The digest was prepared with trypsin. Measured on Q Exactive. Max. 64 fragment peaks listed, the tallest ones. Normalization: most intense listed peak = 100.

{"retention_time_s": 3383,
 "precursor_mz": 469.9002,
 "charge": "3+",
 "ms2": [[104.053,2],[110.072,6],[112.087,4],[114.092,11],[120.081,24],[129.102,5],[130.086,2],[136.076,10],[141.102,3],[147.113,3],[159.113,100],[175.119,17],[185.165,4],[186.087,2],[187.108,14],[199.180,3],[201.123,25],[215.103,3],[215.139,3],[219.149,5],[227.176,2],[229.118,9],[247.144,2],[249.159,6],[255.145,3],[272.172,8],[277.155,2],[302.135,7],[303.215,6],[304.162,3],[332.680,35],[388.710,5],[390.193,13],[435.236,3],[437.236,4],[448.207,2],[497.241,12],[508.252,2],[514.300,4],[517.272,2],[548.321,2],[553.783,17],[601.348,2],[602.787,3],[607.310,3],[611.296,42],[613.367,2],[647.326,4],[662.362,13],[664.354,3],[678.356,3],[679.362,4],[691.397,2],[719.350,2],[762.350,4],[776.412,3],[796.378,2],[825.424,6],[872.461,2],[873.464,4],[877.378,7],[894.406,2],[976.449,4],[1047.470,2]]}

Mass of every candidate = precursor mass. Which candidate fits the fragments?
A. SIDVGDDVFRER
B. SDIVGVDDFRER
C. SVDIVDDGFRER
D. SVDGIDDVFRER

Option C, SVDIVDDGFRER.

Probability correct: 0.99
Assignments:
112.087: R-NH3 immonium
120.081: F immonium
159.113: a2
175.119: y1
187.108: b2
201.123: internal-DI-CO
215.103: internal-VD
229.118: internal-DI
302.135: b3
304.162: y2
332.680: y5²⁺
390.193: y6²⁺
497.241: y8²⁺
553.783: y9²⁺
602.787: y10-NH3²⁺
611.296: y10²⁺
647.326: y5-NH3
664.354: y5
762.350: y6-NH3
877.378: y7-NH3
894.406: y7
976.449: y8-NH3